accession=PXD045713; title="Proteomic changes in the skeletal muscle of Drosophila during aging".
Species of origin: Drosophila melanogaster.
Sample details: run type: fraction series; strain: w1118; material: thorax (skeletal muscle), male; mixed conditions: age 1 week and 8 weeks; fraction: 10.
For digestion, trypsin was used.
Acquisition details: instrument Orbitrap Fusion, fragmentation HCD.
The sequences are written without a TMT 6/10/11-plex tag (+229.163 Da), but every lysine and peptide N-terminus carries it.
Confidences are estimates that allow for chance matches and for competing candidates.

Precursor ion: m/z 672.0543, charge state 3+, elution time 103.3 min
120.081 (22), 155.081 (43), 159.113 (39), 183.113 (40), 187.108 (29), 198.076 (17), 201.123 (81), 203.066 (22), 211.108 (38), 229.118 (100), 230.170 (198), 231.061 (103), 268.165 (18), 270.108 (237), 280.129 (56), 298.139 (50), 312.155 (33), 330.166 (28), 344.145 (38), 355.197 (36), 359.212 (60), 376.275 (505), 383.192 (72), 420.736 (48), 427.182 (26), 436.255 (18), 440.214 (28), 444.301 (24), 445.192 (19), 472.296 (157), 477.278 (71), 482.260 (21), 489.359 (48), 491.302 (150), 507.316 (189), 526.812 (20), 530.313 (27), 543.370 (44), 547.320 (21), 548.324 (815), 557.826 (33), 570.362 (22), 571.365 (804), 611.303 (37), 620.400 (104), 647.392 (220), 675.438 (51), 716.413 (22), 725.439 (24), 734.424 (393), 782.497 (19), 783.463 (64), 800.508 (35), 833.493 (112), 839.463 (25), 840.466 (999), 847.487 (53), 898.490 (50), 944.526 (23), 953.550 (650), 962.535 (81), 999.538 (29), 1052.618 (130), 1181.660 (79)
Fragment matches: 155.081 -> int. PG; 159.113 -> int. VS-CO; 187.108 -> int. VS; 201.123 -> int. DL-CO; 229.118 -> int. DL; 230.170 -> whole tag; 270.108 -> int. PGD; 359.212 -> b(1); 376.275 -> y(1); 383.192 -> int. PGDL; 444.301 -> a(2); 472.296 -> b(2); 482.260 -> int. PGDLV; 491.302 -> y(2); 530.313 -> y(3)-H2O; 543.370 -> a(3); 548.324 -> y(3); 571.365 -> b(3); 611.303 -> int. PGDLVE; 647.392 -> y(4); 716.413 -> y(5)-H2O; 725.439 -> b(5); 734.424 -> y(5); 833.493 -> y(6); 840.466 -> b(6); 944.526 -> y(7)-H2O; 953.550 -> b(7); 962.535 -> y(7); 1052.618 -> b(8); 1181.660 -> b(9)
Assignment: EIVPGDLVEVSVGDK
Estimated probability: 0.99
Chemical formula: C84[13C]8H154N18[15N]2O29 | Monoisotopic mass: 2013.1400 Da | Mass error: +0.5 ppm | Backbone bonds with an ion: 13 of 14 | Source protein: Calcium-transporting ATPase sarcoplasmic/endoplasmic reticulum type (SERCA, P22700) | Location: 144-158 | Measured neutral mass: 2013.141 Da | Stretches of unproven order: P4-G5